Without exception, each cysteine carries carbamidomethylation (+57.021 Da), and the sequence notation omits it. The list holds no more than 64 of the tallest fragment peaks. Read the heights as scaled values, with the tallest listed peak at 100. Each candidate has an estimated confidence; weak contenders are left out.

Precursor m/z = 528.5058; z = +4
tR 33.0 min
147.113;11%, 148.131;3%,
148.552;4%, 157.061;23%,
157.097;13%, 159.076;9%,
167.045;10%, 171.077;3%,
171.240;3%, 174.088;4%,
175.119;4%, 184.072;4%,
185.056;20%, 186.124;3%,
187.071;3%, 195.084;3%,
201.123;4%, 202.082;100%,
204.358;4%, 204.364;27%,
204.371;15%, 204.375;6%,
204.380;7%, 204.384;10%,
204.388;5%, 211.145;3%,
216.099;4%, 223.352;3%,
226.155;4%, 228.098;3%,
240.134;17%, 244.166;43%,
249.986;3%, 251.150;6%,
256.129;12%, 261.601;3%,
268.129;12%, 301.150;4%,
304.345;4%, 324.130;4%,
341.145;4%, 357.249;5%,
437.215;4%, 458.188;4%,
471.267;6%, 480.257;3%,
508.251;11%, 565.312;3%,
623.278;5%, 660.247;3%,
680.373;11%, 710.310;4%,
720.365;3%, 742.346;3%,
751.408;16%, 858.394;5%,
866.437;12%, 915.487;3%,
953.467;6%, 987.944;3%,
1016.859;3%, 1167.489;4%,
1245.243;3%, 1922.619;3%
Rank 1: SNVGSQKPSSADSDAGEHLPK
How sure: 90%
Could also be: none close
Mods: none
Formula: C86H139N27O35
Calculated mass: 2109.9927 Da
Error: +0.7 ppm
Share of listed intensity explained: 54%
Cleavages seen: 9 of 20
Observed mass: 2109.994 Da
Residues the ladder does not order: S1-N2, G4-D12, G16-H18
Identified fragments:
| m/z | ion |
|---|---|
| 147.113 | y(1) |
| 157.097 | internal-VG |
| 159.076 | internal-SA |
| 174.088 | a(2) |
| 184.072 | b(2)-18 |
| 185.056 | b(2)-17 |
| 187.071 | internal-AD |
| 202.082 | b(2) |
| 211.145 | internal-LP |
| 216.099 | internal-SQ |
| 226.155 | y(2)-18 |
| 244.166 | y(2) |
| 251.150 | internal-HL |
| 301.150 | b(3) |
| 324.130 | internal-GEH |
| 341.145 | b(4)-17 |
| 357.249 | y(3) |
| 437.215 | internal-GEHL |
| 458.188 | internal-PSSAD |
| 680.373 | y(6) |
| 751.408 | y(7) |
| 866.437 | y(8) |
| 953.467 | y(9) |

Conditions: Protease used: trypsin. Data were collected on Q Exactive.